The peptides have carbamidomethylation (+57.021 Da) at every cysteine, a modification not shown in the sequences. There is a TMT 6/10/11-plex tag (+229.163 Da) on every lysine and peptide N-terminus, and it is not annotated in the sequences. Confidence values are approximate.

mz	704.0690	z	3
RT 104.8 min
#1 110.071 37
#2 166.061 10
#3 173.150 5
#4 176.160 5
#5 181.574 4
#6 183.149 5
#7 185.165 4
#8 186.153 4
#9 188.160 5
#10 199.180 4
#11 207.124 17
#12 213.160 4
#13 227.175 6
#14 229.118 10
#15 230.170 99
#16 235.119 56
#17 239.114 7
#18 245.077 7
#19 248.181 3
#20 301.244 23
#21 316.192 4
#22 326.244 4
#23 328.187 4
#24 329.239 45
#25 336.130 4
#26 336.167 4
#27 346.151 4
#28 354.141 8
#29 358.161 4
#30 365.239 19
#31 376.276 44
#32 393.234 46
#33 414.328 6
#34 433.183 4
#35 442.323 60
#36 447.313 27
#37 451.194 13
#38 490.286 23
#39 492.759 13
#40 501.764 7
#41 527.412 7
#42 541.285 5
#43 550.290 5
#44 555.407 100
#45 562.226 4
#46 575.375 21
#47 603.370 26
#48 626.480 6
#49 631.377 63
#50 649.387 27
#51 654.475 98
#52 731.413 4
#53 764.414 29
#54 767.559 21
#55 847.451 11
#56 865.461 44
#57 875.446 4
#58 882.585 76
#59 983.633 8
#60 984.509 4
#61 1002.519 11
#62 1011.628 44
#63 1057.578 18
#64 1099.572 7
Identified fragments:
m/z 376.276: y1
m/z 447.313: y2
m/z 649.387: y3
m/z 764.414: y4
m/z 865.461: y5
m/z 1002.519: y6
m/z 501.764: y6²⁺
m/z 1099.572: y7
m/z 550.290: y7²⁺
m/z 329.239: b1
m/z 442.323: b2
m/z 555.407: b3
m/z 654.475: b4
m/z 767.559: b5
m/z 882.585: b6
m/z 1011.628: b7
m/z 731.413: b11²⁺
m/z 631.377: y3-H2O
m/z 847.451: y5-H2O
m/z 984.509: y6-H2O
m/z 492.759: y6-H2O²⁺
m/z 541.285: y7-H2O²⁺
m/z 301.244: a1
m/z 414.328: a2
m/z 527.412: a3
m/z 626.480: a4
m/z 983.633: a7
m/z 185.165: internal-LV-CO
m/z 199.180: internal-LL-CO
m/z 207.124: internal-PH-CO
m/z 213.160: internal-LV
m/z 227.175: internal-LL
m/z 229.118: internal-ID
m/z 235.119: internal-PH
m/z 239.114: internal-HT
m/z 245.077: internal-DE
m/z 326.244: internal-LLV
m/z 328.187: internal-VID
m/z 336.130: internal-HTD-H2O
m/z 336.167: internal-PHT
m/z 354.141: internal-HTD
m/z 358.161: internal-IDE
m/z 451.194: internal-PHTD
m/z 110.071: imm. H
m/z 230.170: whole tag
Best match: VLLVIDEPHTDW(+15.99)AK (0.90)
Theoretical neutral mass: 2109.1876 Da | Precursor mass error: -1.1 ppm | Bond coverage: 13 of 13 | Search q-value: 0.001 | Species: Mus musculus | Stretches of unproven order: none

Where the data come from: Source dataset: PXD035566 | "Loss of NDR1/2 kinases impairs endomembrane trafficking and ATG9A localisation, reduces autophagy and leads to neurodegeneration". The sample was obtained from Mus musculus. Conditions of this sample: strain: C57BL/6J background; material: hippocampus; time: postnatal day 20; extract: total proteome (phospho-enrichment flow-through), high-pH reversed-phase fraction; tmt mix: 5 control and 5 Ndr1/2 double knockout hippocampi; fraction: high-pH fraction 4. Enzyme used for proteolysis: trypsin. The mass spectrometer used was Orbitrap Eclipse, with HCD as the fragmentation method.